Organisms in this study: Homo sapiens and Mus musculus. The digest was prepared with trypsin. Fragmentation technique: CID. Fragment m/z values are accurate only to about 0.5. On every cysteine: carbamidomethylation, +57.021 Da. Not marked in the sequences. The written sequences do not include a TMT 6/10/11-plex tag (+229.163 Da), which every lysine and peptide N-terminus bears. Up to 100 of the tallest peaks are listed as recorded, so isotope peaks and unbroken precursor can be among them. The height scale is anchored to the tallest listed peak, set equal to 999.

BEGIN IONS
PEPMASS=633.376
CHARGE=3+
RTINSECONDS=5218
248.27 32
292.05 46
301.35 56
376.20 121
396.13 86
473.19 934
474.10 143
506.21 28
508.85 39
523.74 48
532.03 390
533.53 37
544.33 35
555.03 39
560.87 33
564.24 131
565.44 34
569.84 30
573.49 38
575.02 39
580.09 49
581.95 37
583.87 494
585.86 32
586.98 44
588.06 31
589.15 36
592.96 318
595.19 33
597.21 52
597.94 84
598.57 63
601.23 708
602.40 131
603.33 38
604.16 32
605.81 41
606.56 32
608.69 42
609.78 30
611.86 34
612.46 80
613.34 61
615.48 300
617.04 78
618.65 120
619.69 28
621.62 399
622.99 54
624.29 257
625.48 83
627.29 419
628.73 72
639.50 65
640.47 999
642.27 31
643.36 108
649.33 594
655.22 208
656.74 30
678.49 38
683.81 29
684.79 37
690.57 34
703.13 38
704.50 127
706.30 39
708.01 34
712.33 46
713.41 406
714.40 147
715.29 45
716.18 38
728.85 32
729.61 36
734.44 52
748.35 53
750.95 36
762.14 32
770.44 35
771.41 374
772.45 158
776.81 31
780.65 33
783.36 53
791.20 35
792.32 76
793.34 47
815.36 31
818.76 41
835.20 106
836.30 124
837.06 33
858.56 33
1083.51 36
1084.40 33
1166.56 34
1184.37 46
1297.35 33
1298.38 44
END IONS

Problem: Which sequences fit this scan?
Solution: SLGGVQPSQTIQPK
Reliability: near certain, 99%

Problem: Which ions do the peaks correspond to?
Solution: y(1) 376.20, y(2) 473.19, y(2)+i 474.10, b(4) 544.33, y(8)(2+) 564.24, b(10)-H2O(2+) 583.87, b(10)(2+) 592.96, y(3) 601.23, y(3)+i 602.40, p-H2O(3+) 627.29, b(11)-H2O(2+) 640.47, b(5) 643.36, b(11)(2+) 649.33, b(12)-H2O(2+) 704.50, y(11)(2+) 706.30, b(12)(2+) 713.41, y(4) 714.40, y(4)+i 715.29, b(6) 771.41, b(6)+i 772.45, y(5) 815.36, b(9) 1083.51, b(10)-H2O 1166.56

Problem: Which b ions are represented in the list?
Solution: b4, b5, b6, b9, b10, b11 and b12.

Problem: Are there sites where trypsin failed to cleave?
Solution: No missed cleavages.